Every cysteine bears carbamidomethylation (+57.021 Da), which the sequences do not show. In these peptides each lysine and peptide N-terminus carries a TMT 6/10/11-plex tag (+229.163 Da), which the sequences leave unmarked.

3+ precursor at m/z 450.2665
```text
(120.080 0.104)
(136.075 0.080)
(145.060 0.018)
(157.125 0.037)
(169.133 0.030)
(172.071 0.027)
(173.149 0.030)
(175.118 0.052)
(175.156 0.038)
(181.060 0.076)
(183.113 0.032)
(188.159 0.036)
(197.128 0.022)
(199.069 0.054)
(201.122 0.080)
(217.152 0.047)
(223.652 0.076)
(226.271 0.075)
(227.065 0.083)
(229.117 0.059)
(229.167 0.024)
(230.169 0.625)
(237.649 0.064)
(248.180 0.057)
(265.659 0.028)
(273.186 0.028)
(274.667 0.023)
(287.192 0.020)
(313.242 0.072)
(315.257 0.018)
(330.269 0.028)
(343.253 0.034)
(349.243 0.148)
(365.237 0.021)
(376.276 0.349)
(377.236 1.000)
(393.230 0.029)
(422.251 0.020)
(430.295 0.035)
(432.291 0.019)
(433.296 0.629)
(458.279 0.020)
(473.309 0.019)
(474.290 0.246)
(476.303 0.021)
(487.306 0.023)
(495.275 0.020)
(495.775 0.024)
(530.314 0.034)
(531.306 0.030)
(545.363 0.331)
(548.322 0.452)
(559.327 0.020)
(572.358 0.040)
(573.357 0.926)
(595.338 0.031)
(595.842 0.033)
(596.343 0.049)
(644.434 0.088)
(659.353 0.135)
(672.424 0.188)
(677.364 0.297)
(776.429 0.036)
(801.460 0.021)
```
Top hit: FPVVEN[Deamidated]GK
Reliability: very high, 99%
Monoisotopic mass: 1347.7804 Da
Error: -2.0 ppm
Bond coverage: 7 of 7
Protein: Membrane cofactor protein (CD46, P15529)
Protein's organism: Homo sapiens
Observed mass: 1347.778 Da
Order not shown by the fragments: none
Ion assignments:
| m/z | ion |
|---|---|
| 376.276 | y1+ |
| 433.296 | y2+ |
| 217.152 | y2++ |
| 548.322 | y3+ |
| 274.667 | y3++ |
| 677.364 | y4+ |
| 776.429 | y5+ |
| 377.236 | b1+ |
| 474.290 | b2+ |
| 573.357 | b3+ |
| 672.424 | b4+ |
| 801.460 | b5+ |
| 530.314 | y3-H2O+ |
| 659.353 | y4-H2O+ |
| 349.243 | a1+ |
| 545.363 | a3+ |
| 644.434 | a4+ |
| 169.133 | PV-CO internal |
| 197.128 | PV internal |
| 201.122 | VE-CO internal |
| 229.117 | VE internal |
| 120.080 | F immonium |
| 230.169 | whole tag |

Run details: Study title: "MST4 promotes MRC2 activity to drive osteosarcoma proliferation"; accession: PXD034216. The sample was taken from Homo sapiens. Sample conditions: strain: SaOS-2; material: osteosarcoma cells; tmt mix: MST4 overexpression and empty vector control, three replicates each. The digestion used trypsin. Instrument: Orbitrap Fusion (fragmentation by HCD).